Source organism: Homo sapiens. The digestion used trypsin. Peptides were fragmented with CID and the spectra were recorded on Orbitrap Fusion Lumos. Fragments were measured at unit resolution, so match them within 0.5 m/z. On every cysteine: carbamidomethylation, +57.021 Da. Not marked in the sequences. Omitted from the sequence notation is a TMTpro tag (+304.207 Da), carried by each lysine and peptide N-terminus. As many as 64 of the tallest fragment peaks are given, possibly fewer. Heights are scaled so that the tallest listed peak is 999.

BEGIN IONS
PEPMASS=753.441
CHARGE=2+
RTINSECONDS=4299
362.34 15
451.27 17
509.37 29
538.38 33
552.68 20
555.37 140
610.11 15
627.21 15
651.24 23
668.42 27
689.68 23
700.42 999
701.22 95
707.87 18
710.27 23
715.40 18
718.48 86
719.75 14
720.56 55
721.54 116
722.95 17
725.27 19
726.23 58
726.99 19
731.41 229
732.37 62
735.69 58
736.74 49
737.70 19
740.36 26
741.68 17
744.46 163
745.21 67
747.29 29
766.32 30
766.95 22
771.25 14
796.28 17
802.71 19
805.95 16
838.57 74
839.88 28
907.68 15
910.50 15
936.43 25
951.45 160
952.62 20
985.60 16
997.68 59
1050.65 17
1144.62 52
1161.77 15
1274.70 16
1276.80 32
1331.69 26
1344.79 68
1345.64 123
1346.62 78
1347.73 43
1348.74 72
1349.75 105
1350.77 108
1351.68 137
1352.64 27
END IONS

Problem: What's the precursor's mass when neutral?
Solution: 1504.867 Da, calculated as (m/z − 1.00728) × 2.

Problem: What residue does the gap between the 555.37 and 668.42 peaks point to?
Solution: The difference is 113.05, which corresponds to leucine or isoleucine (L/I), residue mass 113.08.

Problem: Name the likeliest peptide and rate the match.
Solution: GFSNQIPLVAR
ID confidence: 99%

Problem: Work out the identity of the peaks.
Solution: y5 = 555.37, y6 = 668.42, y9 = 997.68, b2 = 509.37, b4 = 710.27, b5 = 838.57, b6 = 951.45, b10 = 1331.69, y5-NH3 = 538.38, precursor-H2O(2+) = 744.46, b6 13C = 952.62

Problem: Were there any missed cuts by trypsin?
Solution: None present.

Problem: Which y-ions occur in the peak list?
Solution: y5, y6 and y9.

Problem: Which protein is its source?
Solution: Signal peptide peptidase-like 2B (SPPL2B, Q8TCT7), residues 85 to 95.